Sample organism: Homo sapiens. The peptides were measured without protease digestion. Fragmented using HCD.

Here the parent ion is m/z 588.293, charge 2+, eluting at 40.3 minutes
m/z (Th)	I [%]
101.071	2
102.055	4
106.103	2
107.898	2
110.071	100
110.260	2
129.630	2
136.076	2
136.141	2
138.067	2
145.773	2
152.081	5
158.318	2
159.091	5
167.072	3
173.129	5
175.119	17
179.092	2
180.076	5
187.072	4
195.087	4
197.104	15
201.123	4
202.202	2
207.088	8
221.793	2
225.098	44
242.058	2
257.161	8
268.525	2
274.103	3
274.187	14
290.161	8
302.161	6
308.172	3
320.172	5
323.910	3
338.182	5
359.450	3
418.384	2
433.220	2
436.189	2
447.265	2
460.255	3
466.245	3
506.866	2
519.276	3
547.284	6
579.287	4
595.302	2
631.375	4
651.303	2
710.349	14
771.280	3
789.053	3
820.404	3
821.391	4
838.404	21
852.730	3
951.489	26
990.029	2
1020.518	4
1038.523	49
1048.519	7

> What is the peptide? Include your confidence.
HSIQYSGEVR 0.99

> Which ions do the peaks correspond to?
* 101.071 = Imm-Q
* 102.055 = Imm-E
* 110.071 = Imm-H
* 136.076 = Imm-Y
* 173.129 = int(SI-CO)
* 175.119 = y1+
* 187.072 = int(GE)
* 197.104 = a2+
* 201.123 = int(SI)
* 207.088 = b2-H2O+
* 225.098 = b2+
* 257.161 = y2-NH3+
* 274.103 = int(SGE)
* 274.187 = y2+
* 320.172 = b3-H2O+
* 338.182 = b3+
* 460.255 = y4+
* 466.245 = b4+
* 547.284 = y5+
* 579.287 = p-H2O++
* 710.349 = y6+
* 820.404 = y7-H2O+
* 838.404 = y7+
* 951.489 = y8+
* 1020.518 = y9-H2O+
* 1038.523 = y9+